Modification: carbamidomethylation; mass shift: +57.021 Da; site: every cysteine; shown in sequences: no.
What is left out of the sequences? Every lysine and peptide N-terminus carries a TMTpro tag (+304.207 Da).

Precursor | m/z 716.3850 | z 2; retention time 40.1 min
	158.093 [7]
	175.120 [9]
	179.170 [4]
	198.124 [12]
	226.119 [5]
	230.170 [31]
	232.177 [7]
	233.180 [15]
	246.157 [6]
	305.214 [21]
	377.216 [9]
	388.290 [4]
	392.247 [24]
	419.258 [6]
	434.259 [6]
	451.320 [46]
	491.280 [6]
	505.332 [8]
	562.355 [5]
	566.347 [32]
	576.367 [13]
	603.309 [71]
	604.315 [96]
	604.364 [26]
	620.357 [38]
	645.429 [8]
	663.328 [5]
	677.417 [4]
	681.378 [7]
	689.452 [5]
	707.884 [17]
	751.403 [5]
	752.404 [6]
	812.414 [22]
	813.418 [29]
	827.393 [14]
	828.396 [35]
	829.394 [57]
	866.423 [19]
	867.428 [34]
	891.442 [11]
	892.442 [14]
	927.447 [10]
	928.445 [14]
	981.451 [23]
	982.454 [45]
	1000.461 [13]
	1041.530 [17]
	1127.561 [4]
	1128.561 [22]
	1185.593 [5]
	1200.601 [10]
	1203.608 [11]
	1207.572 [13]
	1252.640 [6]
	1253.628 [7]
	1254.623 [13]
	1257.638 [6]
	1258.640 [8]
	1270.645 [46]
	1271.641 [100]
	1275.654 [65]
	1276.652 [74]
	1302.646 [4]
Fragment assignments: y1 at 451.320, y2 at 566.347, y3 at 681.378, y4 at 812.414, y5 at 927.447, b1 at 392.247, b2 at 505.332, b3 at 620.357, b4 at 751.403, b5 at 866.423, b6 at 981.451, tag ion at 305.214
Best match: SLDMDDK, secure, 99%
Calculated mass: 1430.7572 Da
Precursor error: -1.2 ppm
Share of listed intensity explained: 19%
Source protein: Band 4.1-like protein 1 (Epb41l1, Q9Z2H5)
Measured neutral mass: 1430.755 Da
Residues the ladder does not order: none

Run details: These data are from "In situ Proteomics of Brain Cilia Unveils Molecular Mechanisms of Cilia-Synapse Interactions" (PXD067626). The sample material stems from Mus musculus. The sample: extract: streptavidin-enriched biotinylated proteins; fraction: fraction 3. Digestion: trypsin. MS/MS fragmentation: HCD.